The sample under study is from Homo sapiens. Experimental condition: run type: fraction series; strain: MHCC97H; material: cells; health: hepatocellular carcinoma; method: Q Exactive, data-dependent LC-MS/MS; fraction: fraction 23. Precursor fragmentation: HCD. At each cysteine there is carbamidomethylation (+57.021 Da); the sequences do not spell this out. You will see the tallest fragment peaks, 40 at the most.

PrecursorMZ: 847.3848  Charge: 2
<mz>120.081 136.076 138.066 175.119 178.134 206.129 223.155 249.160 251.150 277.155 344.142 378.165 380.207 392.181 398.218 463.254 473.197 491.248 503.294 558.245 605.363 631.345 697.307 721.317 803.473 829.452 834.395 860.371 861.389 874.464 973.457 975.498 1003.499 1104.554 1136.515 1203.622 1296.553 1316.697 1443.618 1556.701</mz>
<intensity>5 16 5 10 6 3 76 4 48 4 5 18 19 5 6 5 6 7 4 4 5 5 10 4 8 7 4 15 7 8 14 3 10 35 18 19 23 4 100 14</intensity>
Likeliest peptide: HIFCYLYSCFQR
Conf.: secure
Modifications: only the fixed ones
Molecular formula: C78H108N20O19S2
Calculated monoisotopic mass: 1692.7541 Da
Mass error: +0.6 ppm
Share of listed intensity explained: 69%
Backbone bonds with an ion: 8 of 11
Taxon: Homo sapiens
What each peak is: 175.119 y1, 697.307 y5, 860.371 y6, 973.457 y7, 1136.515 y8, 1296.553 y9, 1443.618 y10, 1556.701 y11, 251.150 b2, 398.218 b3, 558.245 b4, 721.317 b5, 834.395 b6, 380.207 b3-H2O, 223.155 a2, 249.160 YL-CO internal, 277.155 YL internal, 120.081 imm(F), 136.076 imm(Y)